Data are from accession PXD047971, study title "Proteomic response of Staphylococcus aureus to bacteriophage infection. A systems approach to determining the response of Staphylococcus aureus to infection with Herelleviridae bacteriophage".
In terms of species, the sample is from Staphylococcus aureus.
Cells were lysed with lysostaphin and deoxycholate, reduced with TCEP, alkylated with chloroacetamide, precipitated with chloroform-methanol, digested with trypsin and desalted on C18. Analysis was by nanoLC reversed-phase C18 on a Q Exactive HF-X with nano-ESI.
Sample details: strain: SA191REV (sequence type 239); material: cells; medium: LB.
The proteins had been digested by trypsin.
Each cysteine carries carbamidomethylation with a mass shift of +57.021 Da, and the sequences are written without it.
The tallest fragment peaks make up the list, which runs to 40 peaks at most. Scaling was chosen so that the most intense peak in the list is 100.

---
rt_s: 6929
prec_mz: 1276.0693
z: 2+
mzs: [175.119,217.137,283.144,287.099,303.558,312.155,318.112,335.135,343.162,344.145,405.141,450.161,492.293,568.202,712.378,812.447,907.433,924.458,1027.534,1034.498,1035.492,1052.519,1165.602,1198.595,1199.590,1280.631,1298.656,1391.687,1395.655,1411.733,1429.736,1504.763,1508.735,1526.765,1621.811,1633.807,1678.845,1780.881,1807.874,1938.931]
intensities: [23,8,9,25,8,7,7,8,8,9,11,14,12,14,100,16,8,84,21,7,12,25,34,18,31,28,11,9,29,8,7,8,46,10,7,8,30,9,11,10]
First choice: DGNYYMEGILDDIQPDGYGFLR
Confidence: highly likely
Lower-ranked matches: none in contention
Calculated monoisotopic mass: 2550.1373 Da | Precursor mass error: -5.2 ppm | Explained intensity: 70% | Bond coverage: 15 of 21 | Precursor neutral mass: 2550.124 Da
Peak annotations: 712.38 [y6]; 924.46 [y8]; 1508.74 [y13]; 1165.60 [y10]; 1678.85 [y15]; 1395.66 [y12]; 1280.63 [y11]; 287.10 [b3]; 1052.52 [y9]; 175.12 [y1]; 450.16 [b4]; 1035.49 [y9-17]; 492.29 [y4]; 1807.87 [y16]; 1938.93 [y17]; 344.15 [int. LDD]; 335.14 [int. GNY]; 907.43 [y8-17]; 318.11 [int. MEG]; 1034.50 [y9-18]; 1621.81 [y14]